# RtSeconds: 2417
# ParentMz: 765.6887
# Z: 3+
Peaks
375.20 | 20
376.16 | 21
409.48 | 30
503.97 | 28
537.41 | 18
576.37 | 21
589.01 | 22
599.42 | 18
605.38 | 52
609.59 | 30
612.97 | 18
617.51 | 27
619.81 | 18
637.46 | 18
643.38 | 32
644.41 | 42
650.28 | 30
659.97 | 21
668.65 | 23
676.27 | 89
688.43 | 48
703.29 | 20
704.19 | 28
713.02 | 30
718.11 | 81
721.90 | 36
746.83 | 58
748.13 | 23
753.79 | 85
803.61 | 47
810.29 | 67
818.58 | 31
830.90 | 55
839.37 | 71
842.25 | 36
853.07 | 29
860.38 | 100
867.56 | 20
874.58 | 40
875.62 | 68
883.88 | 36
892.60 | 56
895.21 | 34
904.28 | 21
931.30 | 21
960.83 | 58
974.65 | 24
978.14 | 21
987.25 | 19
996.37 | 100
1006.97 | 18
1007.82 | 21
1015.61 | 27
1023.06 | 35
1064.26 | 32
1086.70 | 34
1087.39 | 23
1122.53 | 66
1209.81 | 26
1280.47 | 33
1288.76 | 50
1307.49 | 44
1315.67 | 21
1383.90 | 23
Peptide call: SDKDVMPELASDFGDAELAER, 99%
Modifications: none; Calculated monoisotopic mass: 2294.0373 Da; Precursor error: +3.1 ppm; Intensity explained: 39%; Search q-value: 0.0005; Protein match: HAD superfamily hydrolase (TIGR01509 family)/HAD superfamily hydrolase (TIGR01549 family) (C8U37_101150, A0A2T5IR54); Residues: 50-70; Protein's organism: Trichococcus patagoniensis
Annotated peaks:
375.20: y3
599.42: y5-H2O
605.38: y11^2
617.51: y5
676.27: b6
688.43: y6
746.83: b14^2
803.61: y7
810.29: y15^2
860.38: y8
904.28: b17^2
960.83: b18^2
996.37: b19^2
1015.61: b9
1086.70: b10
1122.53: y10
1209.81: y11
1280.47: y12
1288.76: b12

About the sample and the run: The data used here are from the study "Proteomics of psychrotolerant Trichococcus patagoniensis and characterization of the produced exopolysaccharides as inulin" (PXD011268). The sample material stems from Trichococcus patagoniensis. Recorded for this sample: strain: DSM 18806T; material: cells; treatment: growth at 30 °C; extract: French press lysate, in-gel tryptic digest; fraction: gel slice d. Digest: trypsin. Mass spectrometer LTQ Orbitrap, fragmentation CID. Fragment tolerance: 0.5 m/z.